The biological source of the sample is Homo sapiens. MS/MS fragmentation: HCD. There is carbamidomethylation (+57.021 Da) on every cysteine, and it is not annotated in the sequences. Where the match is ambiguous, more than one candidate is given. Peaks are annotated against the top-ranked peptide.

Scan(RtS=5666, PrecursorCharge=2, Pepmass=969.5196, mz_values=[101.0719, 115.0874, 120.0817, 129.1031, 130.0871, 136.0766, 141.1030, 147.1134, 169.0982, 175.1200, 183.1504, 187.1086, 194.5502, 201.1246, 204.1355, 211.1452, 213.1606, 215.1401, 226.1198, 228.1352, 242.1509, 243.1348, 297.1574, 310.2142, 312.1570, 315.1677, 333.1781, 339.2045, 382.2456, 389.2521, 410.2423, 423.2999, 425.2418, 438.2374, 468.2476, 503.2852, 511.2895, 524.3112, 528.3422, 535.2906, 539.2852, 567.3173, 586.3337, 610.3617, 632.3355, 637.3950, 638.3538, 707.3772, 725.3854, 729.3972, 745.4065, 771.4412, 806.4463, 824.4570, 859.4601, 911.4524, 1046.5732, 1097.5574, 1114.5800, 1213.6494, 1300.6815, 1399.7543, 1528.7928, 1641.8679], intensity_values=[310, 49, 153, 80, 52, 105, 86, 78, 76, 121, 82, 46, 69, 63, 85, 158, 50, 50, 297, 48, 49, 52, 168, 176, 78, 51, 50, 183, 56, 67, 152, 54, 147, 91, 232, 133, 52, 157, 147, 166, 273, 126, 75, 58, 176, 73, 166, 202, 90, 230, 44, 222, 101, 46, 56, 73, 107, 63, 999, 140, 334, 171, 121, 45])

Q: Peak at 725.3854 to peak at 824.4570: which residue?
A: It works out to 99.0716, which fits valine (V) (residue mass 99.0684).

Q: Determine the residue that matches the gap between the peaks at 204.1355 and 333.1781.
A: The residue matching the gap of 129.0426 is glutamate (E), residue mass 129.0426.

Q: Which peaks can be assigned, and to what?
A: Imm-Q (101.0719); y1-H2O (129.1031); y1-NH3 (130.0871); a2 (141.1030); y1 (147.1134); b2 (169.0982); y2-NH3 (187.1086); y2 (204.1355); int(LE-CO) (215.1401); int(PQ) (226.1198); int(NI) (228.1352); int(QL) (242.1509); int(LE) (243.1348); b3 (297.1574); y3-H2O (315.1677); y3 (333.1781); int(PQL) (339.2045); a4 (382.2456); b4 (410.2423); int(PQLE) (468.2476); y5 (503.2852); a5 (511.2895); b5 (539.2852); int(PQLEV) (567.3173); a6 (610.3617); b6 (638.3538); b7-H2O (707.3772); b7 (725.3854); y7 (745.4065); b8-H2O (806.4463); b8 (824.4570); y8 (859.4601); y11-NH3 (1097.5574); y11 (1114.5800); y12 (1213.6494); y13 (1300.6815); y14 (1399.7543); y15 (1528.7928); y16 (1641.8679)

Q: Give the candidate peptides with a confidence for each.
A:
* APQLEVSVPSANIEGLEGK 99%

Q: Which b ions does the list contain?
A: b2, b3, b4, b5, b6, b7 and b8.

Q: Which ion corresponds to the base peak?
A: m/z: 1114.5800 | Ion: y11 | Description: the last 11 residues (PSANIEGLEGK), charge 1+

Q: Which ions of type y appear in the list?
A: y1, y2, y3, y5, y7, y8, y11, y12, y13, y14, y15 and y16.